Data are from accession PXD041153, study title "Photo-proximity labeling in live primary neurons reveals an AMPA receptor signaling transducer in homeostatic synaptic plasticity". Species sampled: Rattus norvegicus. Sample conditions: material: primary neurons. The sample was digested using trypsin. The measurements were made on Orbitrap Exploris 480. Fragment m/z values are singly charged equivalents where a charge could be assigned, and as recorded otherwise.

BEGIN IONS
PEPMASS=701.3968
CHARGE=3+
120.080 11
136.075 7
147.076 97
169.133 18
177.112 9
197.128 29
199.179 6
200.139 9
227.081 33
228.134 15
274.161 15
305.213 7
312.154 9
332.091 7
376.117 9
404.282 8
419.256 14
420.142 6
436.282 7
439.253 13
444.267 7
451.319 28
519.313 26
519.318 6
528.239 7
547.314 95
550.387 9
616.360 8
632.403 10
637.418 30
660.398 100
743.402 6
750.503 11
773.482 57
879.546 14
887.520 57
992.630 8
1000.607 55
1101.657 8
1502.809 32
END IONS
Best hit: (+304.21)-NQILNLTTDNANILLQ
Confidence: 0.99
Other candidates: nothing close
Modifications: a TMTpro tag on the N-terminus | Molecular formula: C85[13C]7H157N23[15N]2O30 | Mass error: -0.9 ppm | Explained intensity: 62% | Bond coverage: 9 of 15 | Organism: Homo sapiens | Neutral mass: 2101.169 Da | Cleavage: one end was not made by the enzyme | Order not shown by the fragments: T8-A11, N12-L15
Ions assigned: 147.076 -> y1, 419.256 -> b1, 547.314 -> b2, 660.398 -> b3, 773.482 -> b4, 887.520 -> b5, 1000.607 -> b6, 1101.657 -> b7, 1502.809 -> b11, 519.318 -> a2, 632.403 -> a3, 200.139 -> internal LN-CO, 228.134 -> internal LN, 305.213 -> whole tag